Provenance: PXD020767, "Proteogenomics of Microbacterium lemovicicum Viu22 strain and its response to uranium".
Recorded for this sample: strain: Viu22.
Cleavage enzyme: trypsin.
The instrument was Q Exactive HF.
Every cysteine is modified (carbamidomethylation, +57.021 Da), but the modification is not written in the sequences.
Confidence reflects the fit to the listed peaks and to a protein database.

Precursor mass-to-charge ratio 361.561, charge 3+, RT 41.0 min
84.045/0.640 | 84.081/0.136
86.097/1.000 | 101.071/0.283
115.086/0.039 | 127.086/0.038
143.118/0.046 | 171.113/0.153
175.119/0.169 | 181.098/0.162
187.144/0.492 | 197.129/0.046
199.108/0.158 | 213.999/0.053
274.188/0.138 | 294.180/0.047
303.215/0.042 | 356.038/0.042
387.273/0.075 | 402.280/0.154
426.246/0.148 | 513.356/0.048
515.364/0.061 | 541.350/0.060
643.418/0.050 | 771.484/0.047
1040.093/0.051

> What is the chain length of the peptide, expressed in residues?
It contains 9 residues.

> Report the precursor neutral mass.
The expression (m/z − 1.00728) × 3 evaluates to 1081.661 Da.

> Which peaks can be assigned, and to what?
ion	m/z
y2	303.215
y3	402.280
y4	515.364
y5	643.418
y6	771.484
b2	199.108
b2-H2O	181.098
b3-H2O	294.180
a2	171.113
Imm-Q-NH3	84.045
Imm-K-NH3	84.081
Imm-L/I	86.097
Imm-Q	101.071

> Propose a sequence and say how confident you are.
PTIQQLVRK - 99%

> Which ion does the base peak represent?
The annotation at m/z 86.097 is Imm-L/I, which stands for the immonium ion of leucine or isoleucine.

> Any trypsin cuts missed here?
1, after R8.

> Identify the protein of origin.
Small ribosomal subunit protein uS12 (rpsL, A0A147F007, Microbacterium testaceum), residues 2 to 10; number of other genes with the same peptide: 1.